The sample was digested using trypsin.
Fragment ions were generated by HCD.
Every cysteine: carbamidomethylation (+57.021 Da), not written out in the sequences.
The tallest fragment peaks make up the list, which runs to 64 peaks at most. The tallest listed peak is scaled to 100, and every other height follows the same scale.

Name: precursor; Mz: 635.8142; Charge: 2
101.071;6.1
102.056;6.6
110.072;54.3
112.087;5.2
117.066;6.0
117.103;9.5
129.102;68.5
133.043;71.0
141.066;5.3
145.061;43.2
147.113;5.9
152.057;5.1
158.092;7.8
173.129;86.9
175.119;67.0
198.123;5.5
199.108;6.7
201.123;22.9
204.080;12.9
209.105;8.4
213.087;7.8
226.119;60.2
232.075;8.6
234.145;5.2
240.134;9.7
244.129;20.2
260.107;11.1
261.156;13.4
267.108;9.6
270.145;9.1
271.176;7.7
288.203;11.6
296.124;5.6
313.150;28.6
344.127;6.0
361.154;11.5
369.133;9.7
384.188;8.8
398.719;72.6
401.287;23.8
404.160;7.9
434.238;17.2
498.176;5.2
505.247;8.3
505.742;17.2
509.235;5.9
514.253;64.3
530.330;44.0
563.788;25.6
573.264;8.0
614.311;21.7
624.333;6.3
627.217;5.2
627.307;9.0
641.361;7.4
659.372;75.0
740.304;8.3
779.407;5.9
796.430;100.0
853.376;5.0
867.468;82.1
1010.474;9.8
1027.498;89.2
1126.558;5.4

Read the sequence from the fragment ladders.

Taking the precursor at m/z 635.8142 with its charge of 2+, we get a neutral mass of 1269.614 Da.

y ladder, read from the C-terminal end, beginning with water plus a proton (19.018):
y1 175.119: +156.101 = R
y2 288.203: +113.084 = L/I
y3 401.287: +113.084 = L/I
y4 530.330: +129.043 = E
y5 659.372: +129.042 = E
y6 796.430: +137.058 = H
y7 867.468: +71.038 = A
y8 1027.498: +160.030 = C(+57.02)
y9 1126.558: +99.060 = V
MH+ minus the last y ion: 144.06 = perhaps G + S (order unknown)

The b ladder begins at 1.007 (a proton) and is read from the N-terminus:
b? 145.061: +144.054 = perhaps G + S (order unknown)
b? 244.129: +99.068 = V
b? 404.160: +160.031 = C(+57.02)

Reading, N- to C-terminus: <gap 144.054>VCAHEELLR (unresolved stretches are given as masses). Any L could be I.

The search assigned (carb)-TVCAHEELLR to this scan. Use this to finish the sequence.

(carb)-T accounts for the 144.054 gap (calc. 144.053).
Peptide mass: 1269.614 Da (calculated).

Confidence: secure, 99%
Matched peaks:
796.430,y_6
1027.498,y_8
867.468,y_7
659.372,y_5
398.719,y_6(2+)
133.043,immonium C(cam)
175.119,y_1
514.253,y_8(2+)
226.119,b_2-H2O
110.072,immonium H
530.330,y_4
145.061,b_1
563.788,y_9(2+)
401.287,y_3
244.129,b_2
434.238,y_7(2+)
505.742,y_8-NH3(2+)
204.080,internal CA-CO
288.203,y_2
260.107,internal VC
1010.474,y_8-NH3
369.133,internal CAH
267.108,internal HE
627.307,parent-NH3(2+)
232.075,internal CA
209.105,internal AH
505.247,y_8-H2O(2+)
404.160,b_3
158.092,y_1-NH3
271.176,y_2-NH3
641.361,y_5-H2O
102.056,immonium E
117.066,a_1
509.235,internal HEEL
779.407,y_6-NH3
1126.558,y_9
498.176,internal CAHE
112.087,immonium R-NH3